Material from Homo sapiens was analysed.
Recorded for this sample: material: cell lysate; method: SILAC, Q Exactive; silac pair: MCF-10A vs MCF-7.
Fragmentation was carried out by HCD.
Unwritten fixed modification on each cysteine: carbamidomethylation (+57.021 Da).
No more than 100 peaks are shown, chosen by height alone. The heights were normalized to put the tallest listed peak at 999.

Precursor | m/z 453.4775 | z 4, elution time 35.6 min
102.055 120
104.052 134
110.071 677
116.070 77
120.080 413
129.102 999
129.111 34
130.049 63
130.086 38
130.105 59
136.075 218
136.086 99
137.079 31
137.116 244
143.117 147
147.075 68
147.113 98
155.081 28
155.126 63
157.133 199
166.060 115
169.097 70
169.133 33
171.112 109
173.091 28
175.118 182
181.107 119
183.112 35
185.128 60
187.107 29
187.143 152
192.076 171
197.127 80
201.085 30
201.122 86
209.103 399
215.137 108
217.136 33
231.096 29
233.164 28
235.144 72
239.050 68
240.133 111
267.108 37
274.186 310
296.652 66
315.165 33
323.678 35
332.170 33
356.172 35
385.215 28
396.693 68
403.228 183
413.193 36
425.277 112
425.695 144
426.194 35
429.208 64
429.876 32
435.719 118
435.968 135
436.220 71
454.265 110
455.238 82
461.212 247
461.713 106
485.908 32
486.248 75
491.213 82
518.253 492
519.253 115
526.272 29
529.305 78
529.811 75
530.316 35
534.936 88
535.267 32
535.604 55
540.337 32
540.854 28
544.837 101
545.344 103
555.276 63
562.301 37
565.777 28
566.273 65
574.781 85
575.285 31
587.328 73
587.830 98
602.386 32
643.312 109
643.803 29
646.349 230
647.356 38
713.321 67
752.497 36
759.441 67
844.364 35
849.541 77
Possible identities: {"AHFGIHEEMLKDEVR": 0.99}
Monoisotopic mass: 1809.8832 Da
Backbone bonds with an ion: 13 of 14
Measured neutral mass: 1809.881 Da
Fragment ions: y_1 (175.118), y_2 (274.186), y_3 (403.228), y_4 (518.253), y_5 (646.349), y_5²⁺ (323.678), y_9²⁺ (574.781), y_10²⁺ (643.312), y_10³⁺ (429.208), y_12³⁺ (485.908), y_13³⁺ (534.936), y_14⁴⁺ (435.719), b_2 (209.103), b_3 (356.172), b_4 (413.193), b_5 (526.272), b_6²⁺ (332.170), b_7²⁺ (396.693), b_8²⁺ (461.212), y_3-H2O (385.215), y_5-NH3²⁺ (315.165), y_9-H2O²⁺ (565.777), y_9-NH3²⁺ (566.273), a_2 (181.107), internal GI-CO (143.117), internal GI (171.112), internal HE (267.108), internal HFGI (455.238), imm E (102.055), imm M (104.052), imm H (110.071), imm F (120.080), imm R (129.111), y_14⁴⁺+i (435.968), y_14⁴⁺+2i (436.220), b_8²⁺+i (461.713), y_4+i (519.253), y_13³⁺+i (535.267), y_13³⁺+2i (535.604), y_9²⁺+i (575.285), y_5+i (647.356)